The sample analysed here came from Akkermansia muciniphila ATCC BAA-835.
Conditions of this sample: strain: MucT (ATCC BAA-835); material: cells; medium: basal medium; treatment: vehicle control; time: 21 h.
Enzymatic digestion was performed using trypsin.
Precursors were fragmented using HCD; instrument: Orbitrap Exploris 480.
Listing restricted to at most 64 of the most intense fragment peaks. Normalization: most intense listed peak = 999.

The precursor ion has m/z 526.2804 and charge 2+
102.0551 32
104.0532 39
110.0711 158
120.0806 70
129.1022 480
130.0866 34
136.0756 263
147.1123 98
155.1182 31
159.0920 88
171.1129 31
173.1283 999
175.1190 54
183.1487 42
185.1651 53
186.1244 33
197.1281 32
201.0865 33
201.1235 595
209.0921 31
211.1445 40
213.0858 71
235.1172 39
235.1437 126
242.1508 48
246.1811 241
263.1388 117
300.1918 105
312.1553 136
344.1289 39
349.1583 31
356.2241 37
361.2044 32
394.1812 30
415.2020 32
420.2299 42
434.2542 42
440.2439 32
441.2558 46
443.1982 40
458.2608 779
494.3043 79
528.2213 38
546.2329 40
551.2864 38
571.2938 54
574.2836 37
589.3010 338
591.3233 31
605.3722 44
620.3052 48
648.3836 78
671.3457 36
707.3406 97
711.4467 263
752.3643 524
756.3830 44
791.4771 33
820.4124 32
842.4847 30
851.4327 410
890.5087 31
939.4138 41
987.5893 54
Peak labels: 104.0532 [imm. M]; 129.1022 [y1-H2O]; 130.0866 [y1-NH3]; 136.0756 [imm. Y]; 147.1123 [y1]; 173.1283 [a2]; 201.1235 [b2]; 213.0858 [int PD]; 235.1437 [int VY-CO]; 246.1811 [y2]; 263.1388 [int VY]; 300.1918 [b3]; 312.1553 [int PDV]; 344.1289 [int MPD]; 361.2044 [y3]; 394.1812 [int VYM]; 443.1982 [int MPDV]; 458.2608 [y4]; 571.2938 [y5-H2O]; 589.3010 [y5]; 752.3643 [y6]; 851.4327 [y7]
Peptide: SLVYMPDVK
ID confidence: 99%
Other possibilities: -
Modified residues: none | Elemental formula: C48H78N10O14S | Intensity explained: 72% | Species: Akkermansia muciniphila | Observed mass: 1050.546 Da | Order not fixed by the main ion series: S1-L2